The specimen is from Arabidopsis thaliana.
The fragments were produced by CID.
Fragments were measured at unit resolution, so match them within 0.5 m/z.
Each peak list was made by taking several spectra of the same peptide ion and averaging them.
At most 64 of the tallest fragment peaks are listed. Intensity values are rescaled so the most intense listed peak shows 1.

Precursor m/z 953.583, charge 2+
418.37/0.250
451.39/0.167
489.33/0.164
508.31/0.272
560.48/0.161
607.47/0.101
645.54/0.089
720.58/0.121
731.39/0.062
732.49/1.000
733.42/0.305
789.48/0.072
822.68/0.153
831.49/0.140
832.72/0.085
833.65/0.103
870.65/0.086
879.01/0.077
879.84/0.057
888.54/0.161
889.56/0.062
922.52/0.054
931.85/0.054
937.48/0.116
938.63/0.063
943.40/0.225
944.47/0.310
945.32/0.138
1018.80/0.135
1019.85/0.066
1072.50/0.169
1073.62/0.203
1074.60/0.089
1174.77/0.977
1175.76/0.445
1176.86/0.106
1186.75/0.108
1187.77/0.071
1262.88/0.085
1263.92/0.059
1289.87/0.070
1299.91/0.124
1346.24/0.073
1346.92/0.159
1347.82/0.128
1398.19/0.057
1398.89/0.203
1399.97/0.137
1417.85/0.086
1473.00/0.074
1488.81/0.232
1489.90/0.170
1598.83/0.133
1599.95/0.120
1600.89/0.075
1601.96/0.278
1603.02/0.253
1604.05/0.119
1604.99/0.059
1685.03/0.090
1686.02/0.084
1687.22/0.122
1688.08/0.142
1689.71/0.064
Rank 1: (itraq8)-IAAGN(deam)GVGQILVGK(itraq8)
Probability correct: 0.99
Matched intensity: 66%; Bond coverage: 12 of 13; Organism: Arabidopsis thaliana; Order not shown by the fragments: G8-Q9
Peak labels:
mz,ion
451.39,y1+
508.31,y2+
607.47,y3+
720.58,y4+
833.65,y5+
1018.80,y7+
1174.77,y9+
1289.87,y10+
645.54,y10++
1346.92,y11+
1417.85,y12+
1488.81,y13+
418.37,b1+
489.33,b2+
560.48,b3+
732.49,b5+
789.48,b6+
888.54,b7+
1073.62,b9+
1186.75,b10+
1299.91,b11+
1398.89,b12+
944.47,p-H2O++
733.42,b5+ 13C
889.56,b7+ 13C
1019.85,y7+ 13C
1074.60,b9+ 13C
1175.76,y9+ 13C
1187.77,b10+ 13C
1347.82,y11+ 13C
1399.97,b12+ 13C
1489.90,y13+ 13C